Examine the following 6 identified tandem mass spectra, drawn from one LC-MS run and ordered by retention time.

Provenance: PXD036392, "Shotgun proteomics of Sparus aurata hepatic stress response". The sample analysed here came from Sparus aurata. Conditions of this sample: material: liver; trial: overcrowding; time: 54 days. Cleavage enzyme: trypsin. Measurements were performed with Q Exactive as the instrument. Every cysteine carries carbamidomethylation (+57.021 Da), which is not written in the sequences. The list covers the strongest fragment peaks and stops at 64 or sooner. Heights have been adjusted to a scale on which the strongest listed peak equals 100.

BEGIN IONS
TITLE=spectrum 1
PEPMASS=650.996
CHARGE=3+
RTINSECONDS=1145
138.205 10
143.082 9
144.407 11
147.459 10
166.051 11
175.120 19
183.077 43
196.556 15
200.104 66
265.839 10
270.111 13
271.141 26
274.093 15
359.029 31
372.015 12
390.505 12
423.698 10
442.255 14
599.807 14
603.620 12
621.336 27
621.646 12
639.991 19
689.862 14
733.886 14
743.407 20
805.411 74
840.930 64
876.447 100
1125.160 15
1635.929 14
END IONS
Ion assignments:
  175.120 y(1) +R
  743.407 y(7)
  621.336 y(12)++
  689.862 y(13)++ +H
  805.411 y(16)++ +GSS
  840.930 y(17)++ +A
  876.447 y(18)++ +A
  200.104 b(2) +AQ
  271.141 b(3) +A
  183.077 b(2)-NH3
  143.082 AA internal
Peptide matches:
  AQAAGSSHASPSRPSPSTVR - strong

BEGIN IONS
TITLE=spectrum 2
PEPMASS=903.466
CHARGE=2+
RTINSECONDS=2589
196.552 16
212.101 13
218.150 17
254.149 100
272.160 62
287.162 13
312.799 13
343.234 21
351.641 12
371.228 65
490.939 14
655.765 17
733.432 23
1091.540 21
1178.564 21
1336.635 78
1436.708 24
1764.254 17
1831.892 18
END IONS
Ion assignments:
  218.150 y(2) +AK
  1091.540 y(12)
  1178.564 y(13) +S
  1336.635 y(15) +GT
  272.160 b(3) +ATV
  371.228 b(4) +V
  254.149 b(3)-H2O
  343.234 a(4)
Peptide matches:
  ATVVVGTSGDTGGSAIQSAK - strong

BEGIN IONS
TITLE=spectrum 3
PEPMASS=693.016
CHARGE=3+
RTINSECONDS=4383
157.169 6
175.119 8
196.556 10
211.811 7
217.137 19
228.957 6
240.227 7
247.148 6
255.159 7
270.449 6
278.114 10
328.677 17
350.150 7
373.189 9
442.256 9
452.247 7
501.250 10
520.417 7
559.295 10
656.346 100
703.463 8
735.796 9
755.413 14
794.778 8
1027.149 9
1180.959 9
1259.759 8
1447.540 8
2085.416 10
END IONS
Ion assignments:
  175.119 y(1) +R
  559.295 y(4) +QQQ
  656.346 y(5) +P
  328.677 y(5)++
  755.413 y(6) +V
  373.189 b(3) +MIQ
  501.250 b(4) +Q
  217.137 a(2)
  278.114 YN internal
Peptide matches:
  MIQQVMVYNNTVPQQQR - strong

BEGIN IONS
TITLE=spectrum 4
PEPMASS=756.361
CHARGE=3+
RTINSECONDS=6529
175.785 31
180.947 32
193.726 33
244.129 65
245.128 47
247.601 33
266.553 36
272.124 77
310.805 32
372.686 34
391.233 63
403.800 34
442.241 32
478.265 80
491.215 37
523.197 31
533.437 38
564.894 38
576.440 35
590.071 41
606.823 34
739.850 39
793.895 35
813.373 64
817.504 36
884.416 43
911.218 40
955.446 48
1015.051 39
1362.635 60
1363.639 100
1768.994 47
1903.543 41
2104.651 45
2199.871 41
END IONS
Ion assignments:
  391.233 y(3) +PFK
  478.265 y(4) +S
  813.373 y(7) +GYD
  884.416 y(8) +A
  955.446 y(9) +A
  1362.635 y(12) +PFY
  272.124 b(3) +DGV
  244.129 a(3)
  1363.639 y(12) isotope
Peptide matches:
  DGVQYVDKPFYAAGYDSPFK - strong

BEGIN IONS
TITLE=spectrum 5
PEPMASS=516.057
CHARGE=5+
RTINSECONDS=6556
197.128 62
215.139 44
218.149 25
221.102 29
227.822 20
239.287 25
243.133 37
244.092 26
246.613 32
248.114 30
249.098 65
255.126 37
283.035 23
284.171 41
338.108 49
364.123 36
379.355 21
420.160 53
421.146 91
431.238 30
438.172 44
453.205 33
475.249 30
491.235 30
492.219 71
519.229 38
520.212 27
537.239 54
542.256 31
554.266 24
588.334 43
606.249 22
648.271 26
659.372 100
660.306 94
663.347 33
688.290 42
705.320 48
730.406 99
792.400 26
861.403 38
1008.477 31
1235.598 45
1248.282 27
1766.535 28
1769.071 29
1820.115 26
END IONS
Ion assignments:
  284.171 y(2) +HK
  431.238 y(3) +F
  660.306 y(5) +ND
  1235.598 y(10)
  438.172 b(4)
  537.239 b(5) +V
  248.114 b(2)-H2O
  249.098 b(2)-NH3
  364.123 b(3)-NH3
  420.160 b(4)-H2O
  421.146 b(4)-NH3
  519.229 b(5)-H2O
  520.212 b(5)-NH3
  648.271 b(6)-NH3
  453.205 HTVD internal
  663.347 PLHTVD internal
Peptide matches:
  QHDGVQIESPLHTVDFLNDFHK - strong

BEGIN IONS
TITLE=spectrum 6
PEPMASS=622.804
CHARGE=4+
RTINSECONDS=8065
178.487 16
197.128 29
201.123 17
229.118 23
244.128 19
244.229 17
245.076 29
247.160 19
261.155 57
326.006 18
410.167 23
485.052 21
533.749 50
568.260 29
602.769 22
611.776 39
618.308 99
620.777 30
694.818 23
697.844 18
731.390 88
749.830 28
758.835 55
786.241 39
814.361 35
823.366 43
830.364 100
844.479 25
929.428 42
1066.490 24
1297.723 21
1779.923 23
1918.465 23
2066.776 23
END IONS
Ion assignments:
  261.155 y(2) +NK
  618.308 y(5) +DEL
  731.390 y(6) +L
  844.479 y(7) +L
  830.364 b(7)
  929.428 b(8) +V
  1066.490 b(9) +H
  533.749 b(9)++
  620.777 b(11)++ +SS
  758.835 b(13)++ +FE
  244.128 y(2)-NH3
  568.260 b(10)-H2O++
  611.776 b(11)-H2O++
  749.830 b(13)-H2O++
  201.123 LD-CO internal
  229.118 LD internal
  245.076 DE internal
Peptide matches:
  TRDVQDDVHSSFEQLLDELNK - strong